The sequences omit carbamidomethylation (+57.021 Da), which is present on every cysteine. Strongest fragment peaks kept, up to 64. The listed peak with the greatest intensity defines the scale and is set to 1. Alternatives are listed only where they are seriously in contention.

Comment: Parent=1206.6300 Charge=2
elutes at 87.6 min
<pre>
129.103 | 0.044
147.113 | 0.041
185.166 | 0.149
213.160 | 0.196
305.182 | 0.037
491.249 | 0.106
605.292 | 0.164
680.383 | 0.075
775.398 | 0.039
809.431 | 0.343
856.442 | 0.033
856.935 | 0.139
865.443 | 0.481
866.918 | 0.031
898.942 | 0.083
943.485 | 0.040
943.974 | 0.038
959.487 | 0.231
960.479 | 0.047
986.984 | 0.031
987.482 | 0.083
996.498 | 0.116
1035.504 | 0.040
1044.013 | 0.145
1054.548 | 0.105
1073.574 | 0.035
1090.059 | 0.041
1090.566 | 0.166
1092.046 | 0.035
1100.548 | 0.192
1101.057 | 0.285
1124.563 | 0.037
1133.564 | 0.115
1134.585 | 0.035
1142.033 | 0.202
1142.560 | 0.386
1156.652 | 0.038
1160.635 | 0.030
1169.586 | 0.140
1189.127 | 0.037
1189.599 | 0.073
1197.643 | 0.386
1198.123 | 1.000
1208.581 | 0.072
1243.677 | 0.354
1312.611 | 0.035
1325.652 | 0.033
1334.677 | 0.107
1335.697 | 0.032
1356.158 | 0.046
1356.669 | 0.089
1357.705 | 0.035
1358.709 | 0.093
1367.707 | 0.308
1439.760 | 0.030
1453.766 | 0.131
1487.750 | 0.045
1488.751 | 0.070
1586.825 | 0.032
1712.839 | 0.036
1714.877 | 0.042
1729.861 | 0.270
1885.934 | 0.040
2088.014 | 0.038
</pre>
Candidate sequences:
1. LVINSGNGAVEDRKPSGLNGEASK [98%]
Modifications: none
Error: +2.1 ppm
Intensity explained: 60%
Bonds covered: 16 of 23
From protein: CD44 antigen (CD44, P16070)
Taxon: Homo sapiens
Measured neutral mass: 2411.245 Da
Order not shown by the fragments: L1-V2, G6-N7, G8-A9, R13-K14, P15-S16, G17-L18, G20-E21
Fragment annotation: [(147.113, "y1"), (305.182, "y3"), (491.249, "y5"), (605.292, "y6"), (775.398, "y8"), (959.487, "y10"), (1243.677, "y12"), (1358.709, "y13"), (1487.750, "y14"), (1586.825, "y15"), (1714.877, "y17"), (1885.934, "y19"), (943.485, "y19++"), (986.984, "y20++"), (1044.013, "y21++"), (1100.548, "y22++"), (213.160, "b2"), (1054.548, "b11"), (1169.586, "b12"), (1453.766, "b14"), (1090.059, "b22++"), (1133.564, "b23++"), (129.103, "y1-H2O"), (1035.504, "y21-NH3++"), (1092.046, "y22-NH3++"), (680.383, "b7-H2O"), (809.431, "b9-NH3"), (1124.563, "b23-H2O++"), (185.166, "a2"), (1197.643, "precursor-H2O++"), (1198.123, "precursor-NH3++"), (1101.057, "y22++ M+1"), (1488.751, "y14 M+1")]

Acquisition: Origin (species): Homo sapiens. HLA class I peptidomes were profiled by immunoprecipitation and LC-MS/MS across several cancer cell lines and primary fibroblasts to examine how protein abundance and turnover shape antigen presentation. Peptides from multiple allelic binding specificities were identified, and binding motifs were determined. Sample details: material: cells; extract: HLA class I bound peptides (immunoprecipitation); fraction: SCX fraction 2. The data were collected using HCD fragmentation.